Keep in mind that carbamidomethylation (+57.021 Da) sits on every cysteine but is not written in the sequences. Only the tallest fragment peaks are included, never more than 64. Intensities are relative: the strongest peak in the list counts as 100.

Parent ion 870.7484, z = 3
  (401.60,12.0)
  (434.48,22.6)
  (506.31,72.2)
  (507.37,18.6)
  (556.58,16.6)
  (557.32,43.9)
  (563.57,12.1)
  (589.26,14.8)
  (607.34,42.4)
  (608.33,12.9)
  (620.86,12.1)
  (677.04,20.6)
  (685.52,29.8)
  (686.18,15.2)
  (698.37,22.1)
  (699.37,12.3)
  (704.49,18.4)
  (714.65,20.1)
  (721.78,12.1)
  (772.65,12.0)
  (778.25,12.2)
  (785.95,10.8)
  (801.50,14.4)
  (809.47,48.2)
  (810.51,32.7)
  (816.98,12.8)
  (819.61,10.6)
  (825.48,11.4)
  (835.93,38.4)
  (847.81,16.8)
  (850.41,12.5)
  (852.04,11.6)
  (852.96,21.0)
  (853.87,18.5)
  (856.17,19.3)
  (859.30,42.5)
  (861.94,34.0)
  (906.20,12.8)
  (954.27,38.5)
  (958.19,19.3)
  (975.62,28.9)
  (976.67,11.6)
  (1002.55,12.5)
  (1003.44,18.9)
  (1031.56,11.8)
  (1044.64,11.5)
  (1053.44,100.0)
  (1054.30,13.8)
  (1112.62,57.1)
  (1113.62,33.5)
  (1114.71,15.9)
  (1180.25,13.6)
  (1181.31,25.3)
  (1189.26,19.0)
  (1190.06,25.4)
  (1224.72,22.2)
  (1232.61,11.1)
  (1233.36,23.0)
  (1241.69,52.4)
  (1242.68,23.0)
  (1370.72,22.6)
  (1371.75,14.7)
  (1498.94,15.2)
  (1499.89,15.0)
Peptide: RSFDTPPPPMDEKHNYYTSISK
Match probability: 99%
Mods: none
Molecular formula: C116H172N30O37S
Theoretical neutral mass: 2609.2220 Da
Precursor error: +0.5 ppm
Share of listed intensity explained: 52%
Bond coverage: 12 of 21
Protein match: Phosphoglycerate mutase 2 (Pgam2, O70250)
Residues: 117-138
Taxon: Mus musculus
Measured neutral mass: 2609.223 Da
What each peak is:
* 434.48 = y4
* 506.31 = b4
* 507.37 = b4 iso1
* 607.34 = b5
* 608.33 = b5 iso1
* 685.52 = y11++
* 686.18 = b12++
* 698.37 = y6
* 699.37 = y6 iso1
* 704.49 = b6
* 801.50 = b7
* 809.47 = b14-H2O++
* 954.27 = y16++
* 975.62 = y8
* 976.67 = y8 iso1
* 1002.55 = y17++
* 1053.44 = y18++
* 1112.62 = y9
* 1113.62 = y9 iso1
* 1180.25 = b20-H2O++
* 1189.26 = b20++
* 1232.61 = b21++
* 1241.69 = b11
* 1242.68 = b11 iso1
* 1370.72 = b12
* 1371.75 = b12 iso1

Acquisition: Sample species: Mus musculus. Sample conditions: strain: C57BL/6J; material: soleus muscle; treatment: hypergravity. The enzyme used for digestion was trypsin. The mass spectrometer used for acquisition was LTQ Orbitrap Elite. The fragment scans are low resolution (about ±0.5 m/z).